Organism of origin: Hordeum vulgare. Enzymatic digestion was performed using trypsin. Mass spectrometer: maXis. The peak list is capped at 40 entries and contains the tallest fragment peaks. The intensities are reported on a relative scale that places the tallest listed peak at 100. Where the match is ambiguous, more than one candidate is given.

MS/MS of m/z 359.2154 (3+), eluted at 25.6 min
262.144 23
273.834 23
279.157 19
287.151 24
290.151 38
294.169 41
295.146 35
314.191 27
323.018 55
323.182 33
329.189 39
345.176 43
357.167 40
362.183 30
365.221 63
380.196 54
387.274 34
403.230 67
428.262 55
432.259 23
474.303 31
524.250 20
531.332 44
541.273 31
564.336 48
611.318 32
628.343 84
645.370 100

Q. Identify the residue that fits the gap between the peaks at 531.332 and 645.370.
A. The difference is 114.038, which corresponds to asparagine (N), residue mass 114.043.

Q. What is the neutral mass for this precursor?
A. Neutral mass: 1074.624 Da; formula: (m/z − 1.00728) × 3.

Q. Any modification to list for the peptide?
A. No, none to report.

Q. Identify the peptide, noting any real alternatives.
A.
1) VAFINKLDR, probability 95%

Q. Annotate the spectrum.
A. 290.151 y2; 403.230 y3; 531.332 y4; 645.370 y5; 323.182 y5++; 628.343 y5-NH3

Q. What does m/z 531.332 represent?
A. The m/z 531.332 peak is y4, meaning the last 4 residues (KLDR), charge 1+.

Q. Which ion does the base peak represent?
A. The peak at m/z 645.370 is the ion y5, which here means the last 5 residues (NKLDR), charge 1+.

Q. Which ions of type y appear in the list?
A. y2, y3, y4 and y5.